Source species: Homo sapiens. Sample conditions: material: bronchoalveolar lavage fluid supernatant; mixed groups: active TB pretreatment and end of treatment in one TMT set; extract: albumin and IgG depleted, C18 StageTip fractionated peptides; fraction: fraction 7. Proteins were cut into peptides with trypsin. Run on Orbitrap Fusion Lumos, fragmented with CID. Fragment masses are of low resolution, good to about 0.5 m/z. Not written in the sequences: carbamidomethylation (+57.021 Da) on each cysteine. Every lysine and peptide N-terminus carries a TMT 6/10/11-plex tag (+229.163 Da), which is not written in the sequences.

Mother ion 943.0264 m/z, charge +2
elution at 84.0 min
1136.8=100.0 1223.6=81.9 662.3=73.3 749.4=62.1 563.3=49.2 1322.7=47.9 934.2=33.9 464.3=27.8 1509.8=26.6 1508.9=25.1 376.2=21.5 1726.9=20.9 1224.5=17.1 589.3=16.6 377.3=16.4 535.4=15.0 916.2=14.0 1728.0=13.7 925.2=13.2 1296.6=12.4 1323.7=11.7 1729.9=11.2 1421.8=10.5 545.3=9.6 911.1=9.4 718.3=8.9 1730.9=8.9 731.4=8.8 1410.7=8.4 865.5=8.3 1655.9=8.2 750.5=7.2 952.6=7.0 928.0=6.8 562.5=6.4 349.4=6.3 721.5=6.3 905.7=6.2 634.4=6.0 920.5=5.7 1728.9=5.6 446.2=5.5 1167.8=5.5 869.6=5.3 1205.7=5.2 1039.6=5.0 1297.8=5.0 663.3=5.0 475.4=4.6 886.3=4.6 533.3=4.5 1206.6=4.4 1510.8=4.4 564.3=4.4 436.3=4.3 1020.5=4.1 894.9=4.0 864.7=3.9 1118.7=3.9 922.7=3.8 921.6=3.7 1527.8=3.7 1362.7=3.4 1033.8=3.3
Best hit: FSVVSPSSFENVK
ID confidence: secure
Precursor mass error: -0.9 ppm
Taxon: Homo sapiens
Order not fixed by the main ion series: none
Ions assigned: 1136.8 [y8] | 1223.6 [y9] | 662.3 [b4] | 749.4 [b5] | 563.3 [b3] | 1322.7 [y10] | 934.2 [precursor-H2O++] | 464.3 [b2] | 1509.8 [b12] | 1508.9 [y12] | 376.2 [y1] | 1224.5 [y9 M+1] | 589.3 [y3] | 377.3 [b1] | 535.4 [a3] | 1296.6 [b10] | 1323.7 [y10 M+1] | 1421.8 [y11] | 545.3 [b3-H2O] | 718.3 [y4] | 731.4 [b5-H2O] | 1410.7 [b11] | 865.5 [y5] | 750.5 [b5 M+1] | 952.6 [y6] | 721.5 [a5] | 634.4 [a4] | 446.2 [b2-H2O] | 1167.8 [b9] | 1205.7 [y9-H2O] | 1039.6 [y7] | 1297.8 [b10 M+1] | 663.3 [b4 M+1] | 475.4 [y2] | 1510.8 [b12 M+1] | 564.3 [b3 M+1] | 436.3 [a2] | 1020.5 [b8] | 1118.7 [y8-H2O]